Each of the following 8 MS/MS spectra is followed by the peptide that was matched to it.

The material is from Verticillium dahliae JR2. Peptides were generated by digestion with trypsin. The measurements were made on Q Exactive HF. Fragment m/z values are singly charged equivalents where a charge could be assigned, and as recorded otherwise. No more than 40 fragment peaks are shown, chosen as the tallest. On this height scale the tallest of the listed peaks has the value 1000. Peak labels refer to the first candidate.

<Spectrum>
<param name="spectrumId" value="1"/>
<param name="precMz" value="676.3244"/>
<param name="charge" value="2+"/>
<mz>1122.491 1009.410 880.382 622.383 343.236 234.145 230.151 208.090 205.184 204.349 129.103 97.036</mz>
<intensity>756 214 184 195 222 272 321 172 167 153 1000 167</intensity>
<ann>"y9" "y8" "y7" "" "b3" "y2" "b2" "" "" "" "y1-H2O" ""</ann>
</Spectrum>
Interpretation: TKLEEEC[+57.0215]VESK
Match confidence: 90%
Other contenders: none
Mods: carbamidomethylation on C7; Residues the ladder does not order: T1-K2, E5-E9, S10-K11

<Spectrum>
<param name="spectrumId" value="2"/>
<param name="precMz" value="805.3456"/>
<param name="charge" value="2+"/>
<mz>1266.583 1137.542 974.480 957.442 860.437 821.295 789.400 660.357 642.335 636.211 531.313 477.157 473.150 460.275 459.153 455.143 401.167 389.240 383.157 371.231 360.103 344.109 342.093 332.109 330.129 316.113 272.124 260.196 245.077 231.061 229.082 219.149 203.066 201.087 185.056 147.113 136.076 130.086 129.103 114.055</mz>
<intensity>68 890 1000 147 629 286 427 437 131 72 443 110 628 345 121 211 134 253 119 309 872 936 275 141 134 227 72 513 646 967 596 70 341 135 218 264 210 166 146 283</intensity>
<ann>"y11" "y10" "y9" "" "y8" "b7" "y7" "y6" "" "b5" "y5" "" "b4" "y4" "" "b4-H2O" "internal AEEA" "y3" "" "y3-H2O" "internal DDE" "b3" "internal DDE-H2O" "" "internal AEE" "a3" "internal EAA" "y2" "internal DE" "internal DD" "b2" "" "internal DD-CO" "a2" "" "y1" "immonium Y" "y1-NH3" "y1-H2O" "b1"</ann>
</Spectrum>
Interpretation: [+42.0106]-ADDEYNAEEAAELK
Match confidence: 99%
Other contenders: none
Mods: acetylation on the N-terminus; Residues the ladder does not order: none

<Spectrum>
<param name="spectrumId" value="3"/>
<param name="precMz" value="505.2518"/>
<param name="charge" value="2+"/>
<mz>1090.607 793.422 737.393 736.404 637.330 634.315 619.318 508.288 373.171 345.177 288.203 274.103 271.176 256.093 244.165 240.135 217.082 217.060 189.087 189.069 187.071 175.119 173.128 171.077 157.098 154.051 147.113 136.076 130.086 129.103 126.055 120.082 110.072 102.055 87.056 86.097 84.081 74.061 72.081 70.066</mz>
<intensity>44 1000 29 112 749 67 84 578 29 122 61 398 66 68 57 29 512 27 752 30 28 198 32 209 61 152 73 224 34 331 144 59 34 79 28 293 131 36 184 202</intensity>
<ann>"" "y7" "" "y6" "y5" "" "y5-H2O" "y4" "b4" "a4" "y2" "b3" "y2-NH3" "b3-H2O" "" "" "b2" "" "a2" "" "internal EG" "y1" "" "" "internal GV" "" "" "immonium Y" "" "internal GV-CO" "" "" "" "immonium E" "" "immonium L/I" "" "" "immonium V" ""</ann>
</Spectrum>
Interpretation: SEGVEGYLR
Match confidence: 99%
Other contenders: none
Mods: none; Residues the ladder does not order: S1-E2, G6-Y7

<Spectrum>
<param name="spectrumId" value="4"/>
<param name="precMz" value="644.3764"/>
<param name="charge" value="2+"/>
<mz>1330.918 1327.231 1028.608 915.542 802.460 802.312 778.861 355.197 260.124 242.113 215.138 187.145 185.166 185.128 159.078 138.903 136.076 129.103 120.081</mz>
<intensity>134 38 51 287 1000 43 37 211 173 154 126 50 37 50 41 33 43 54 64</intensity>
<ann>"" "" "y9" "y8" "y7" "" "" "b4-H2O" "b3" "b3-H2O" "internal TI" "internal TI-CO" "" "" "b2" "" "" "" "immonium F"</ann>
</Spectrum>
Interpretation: SATILPNFVGLR
Match confidence: 90%
Other contenders: none
Mods: none; Residues the ladder does not order: S1-A2, P6-R12

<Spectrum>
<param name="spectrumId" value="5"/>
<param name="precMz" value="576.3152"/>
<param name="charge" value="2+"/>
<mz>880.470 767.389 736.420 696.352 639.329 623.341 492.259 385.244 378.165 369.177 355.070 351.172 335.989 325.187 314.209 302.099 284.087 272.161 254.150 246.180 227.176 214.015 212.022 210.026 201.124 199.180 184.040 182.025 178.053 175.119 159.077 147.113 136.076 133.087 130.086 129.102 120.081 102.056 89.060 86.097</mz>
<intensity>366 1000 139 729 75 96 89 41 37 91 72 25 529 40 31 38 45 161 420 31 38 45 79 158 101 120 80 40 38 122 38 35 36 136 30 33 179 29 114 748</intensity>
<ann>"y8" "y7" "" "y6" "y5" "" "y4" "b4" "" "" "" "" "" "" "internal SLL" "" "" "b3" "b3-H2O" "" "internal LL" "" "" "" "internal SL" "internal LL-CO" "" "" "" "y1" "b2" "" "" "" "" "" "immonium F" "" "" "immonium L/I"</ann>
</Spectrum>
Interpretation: ASLLAGFSMVR
Match confidence: 99%
Other contenders: none
Mods: none; Residues the ladder does not order: A1-S2, S8-V10

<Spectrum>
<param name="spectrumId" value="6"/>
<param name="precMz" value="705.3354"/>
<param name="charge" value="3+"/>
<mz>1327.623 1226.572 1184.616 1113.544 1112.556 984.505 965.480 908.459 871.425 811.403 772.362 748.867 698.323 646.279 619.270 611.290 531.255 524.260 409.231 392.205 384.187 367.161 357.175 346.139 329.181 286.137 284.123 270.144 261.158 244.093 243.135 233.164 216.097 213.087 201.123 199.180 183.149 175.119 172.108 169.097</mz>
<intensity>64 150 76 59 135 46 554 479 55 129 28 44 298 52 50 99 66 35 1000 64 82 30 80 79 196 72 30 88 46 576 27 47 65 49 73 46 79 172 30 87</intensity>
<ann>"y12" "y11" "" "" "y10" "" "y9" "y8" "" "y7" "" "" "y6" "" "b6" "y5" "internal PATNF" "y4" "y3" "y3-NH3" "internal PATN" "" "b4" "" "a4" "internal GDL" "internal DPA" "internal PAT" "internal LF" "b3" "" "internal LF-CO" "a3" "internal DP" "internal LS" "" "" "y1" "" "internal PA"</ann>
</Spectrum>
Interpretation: AGDLFDPATNFGPLSSDPHR
Match confidence: 99%
Other contenders: none
Mods: none; Residues the ladder does not order: A1-D3, F5-D6, P7-A8, P18-H19

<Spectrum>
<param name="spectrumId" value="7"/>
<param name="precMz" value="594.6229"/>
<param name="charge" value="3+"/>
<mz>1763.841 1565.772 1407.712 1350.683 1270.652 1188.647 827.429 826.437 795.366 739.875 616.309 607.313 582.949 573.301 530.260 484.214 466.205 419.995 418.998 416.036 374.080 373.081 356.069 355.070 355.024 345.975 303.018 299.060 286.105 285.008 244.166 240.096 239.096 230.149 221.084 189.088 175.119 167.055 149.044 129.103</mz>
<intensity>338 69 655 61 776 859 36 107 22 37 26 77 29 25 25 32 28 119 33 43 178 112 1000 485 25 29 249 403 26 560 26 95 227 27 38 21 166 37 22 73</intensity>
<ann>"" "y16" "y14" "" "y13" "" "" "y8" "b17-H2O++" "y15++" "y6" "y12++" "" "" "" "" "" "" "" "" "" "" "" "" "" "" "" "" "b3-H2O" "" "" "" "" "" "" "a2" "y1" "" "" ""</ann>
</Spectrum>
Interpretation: ESSAHGGSSRPISPAADR
Match confidence: 90%
Other contenders: none
Mods: none; Residues the ladder does not order: E1-S2, G7-R10, P11-I12, S13-D17

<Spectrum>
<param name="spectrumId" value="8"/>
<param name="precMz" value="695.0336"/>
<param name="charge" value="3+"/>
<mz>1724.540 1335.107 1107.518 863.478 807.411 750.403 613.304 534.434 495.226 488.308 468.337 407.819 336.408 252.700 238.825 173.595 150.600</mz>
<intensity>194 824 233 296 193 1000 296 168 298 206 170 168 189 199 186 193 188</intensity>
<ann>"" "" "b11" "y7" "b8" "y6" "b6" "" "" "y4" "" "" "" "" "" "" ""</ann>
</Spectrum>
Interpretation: GFTGHIPPNADLIFDVELK
Match confidence: 90%
Other contenders: none
Mods: none; Residues the ladder does not order: G1-I6, N9-D11, F14-D15, V16-K19